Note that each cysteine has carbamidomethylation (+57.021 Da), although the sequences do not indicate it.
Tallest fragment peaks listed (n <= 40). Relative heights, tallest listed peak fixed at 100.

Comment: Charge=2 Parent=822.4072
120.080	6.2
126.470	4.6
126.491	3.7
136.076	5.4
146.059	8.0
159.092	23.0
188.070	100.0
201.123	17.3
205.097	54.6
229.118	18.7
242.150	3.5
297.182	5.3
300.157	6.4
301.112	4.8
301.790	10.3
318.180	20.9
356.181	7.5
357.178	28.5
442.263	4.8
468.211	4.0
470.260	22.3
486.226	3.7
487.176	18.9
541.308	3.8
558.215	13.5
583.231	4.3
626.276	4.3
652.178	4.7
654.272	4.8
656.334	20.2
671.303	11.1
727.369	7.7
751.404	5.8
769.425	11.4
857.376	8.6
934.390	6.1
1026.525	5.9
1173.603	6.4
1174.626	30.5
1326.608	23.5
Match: DLAGLWLADADNALW
Chance of being right: 99%
PTMs: none
Chemical formula: C76H110N18O23
Share of listed intensity explained: 46%
Cleavages seen: 9 of 14
Protein: Nuclear pore complex protein Nup85 (SMACR_12117, A0A8S8ZW41)
Stretches of unproven order: D1-L2, A8-A10, D11-A13
Fragment annotation:
| m/z | ion |
|---|---|
| 159.092 | immonium W |
| 201.123 | a2 |
| 205.097 | y1 |
| 229.118 | b2 |
| 242.150 | internal-LAG |
| 300.157 | b3 |
| 301.112 | internal-ADN |
| 318.180 | y2 |
| 357.178 | b4 |
| 442.263 | a5 |
| 470.260 | b5 |
| 656.334 | b6 |
| 751.404 | b7-18 |
| 769.425 | b7 |
| 857.376 | y8-18 |
| 1026.525 | b10 |

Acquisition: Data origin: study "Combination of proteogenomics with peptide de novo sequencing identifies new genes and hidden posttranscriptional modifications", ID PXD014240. Organism(s): Sordaria macrospora. Conditions of this sample: strain: R19027 (wild type); genotype: wild type; genome: PRJNA391581; material: mycelium; time: 7 days; medium: BMM liquid medium; method: trypsin digestion, pH 8. The protease used was trypsin.